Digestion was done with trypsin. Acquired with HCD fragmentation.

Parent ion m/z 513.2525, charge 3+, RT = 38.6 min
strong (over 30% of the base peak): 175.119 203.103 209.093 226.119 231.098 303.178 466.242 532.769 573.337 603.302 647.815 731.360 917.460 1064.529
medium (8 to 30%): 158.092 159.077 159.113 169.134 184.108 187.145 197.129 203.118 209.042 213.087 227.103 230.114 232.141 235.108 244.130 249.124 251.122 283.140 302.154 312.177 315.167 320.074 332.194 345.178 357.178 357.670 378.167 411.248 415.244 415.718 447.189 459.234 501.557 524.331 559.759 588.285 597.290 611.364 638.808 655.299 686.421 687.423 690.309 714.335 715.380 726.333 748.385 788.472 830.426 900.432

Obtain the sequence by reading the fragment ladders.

Precursor record: m/z 513.2525 | charge 3+ | neutral mass 1536.736 Da.

In the y series, reading runs from the C-terminus and begins at water plus a proton (19.018):
y1 175.119: +156.101 = R
y2 232.141: +57.022 = G
y3 303.178: +71.037 = A
y4 466.242: +163.064 = Y
y5 603.302: +137.060 = H
y6 731.360: +128.058 = Q
y7 830.426: +99.066 = V
y8 917.460: +87.034 = S
y9 1064.529: +147.069 = F
Gap between the last y ion and the whole peptide (MH+): 473.21 = an unassigned stretch

For the b series, read from the N-terminus and start from a proton (1.007):
b2 244.130: +243.123 = a gap that may be D + K, or R + S (this step gives no order)
b3 345.178: +101.048 = T

Joining the ladders at b 345.178 and y 1064.529: 129.04 = E

From these steps alone: <gap 243.123>TEFSVQHYAGR.

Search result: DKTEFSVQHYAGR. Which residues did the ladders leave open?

The gap of 243.123 is DK, calculated 243.122.
The peptide's calculated mass is 1536.732 Da.

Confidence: firm, 99%
Matched peaks: y1 +R 175.119 | y2 +G 232.141 | y3 +A 303.178 | y4 +Y 466.242 | y5 +H 603.302 | y5++ 302.154 | y6 +Q 731.360 | y7 +V 830.426 | y7++ 415.718 | y8 +S 917.460 | y8++ 459.234 | y9 +F 1064.529 | y9++ 532.769 | y10++ +E 597.290 | y11++ +T 647.815 | b2 +DK 244.130 | b3 +T 345.178 | y1-NH3 158.092 | y6-NH3 714.335 | y6-NH3++ 357.670 | y8-NH3 900.432 | y10-H2O++ 588.285 | y11-H2O++ 638.808 | b2-H2O 226.119 | b2-NH3 227.103 | b6-H2O 690.309 | internal TE-CO 203.103 | internal TE-H2O 213.087 | internal TE 231.098 | internal FS 235.108 | internal SVQ 315.167 | internal TEF 378.167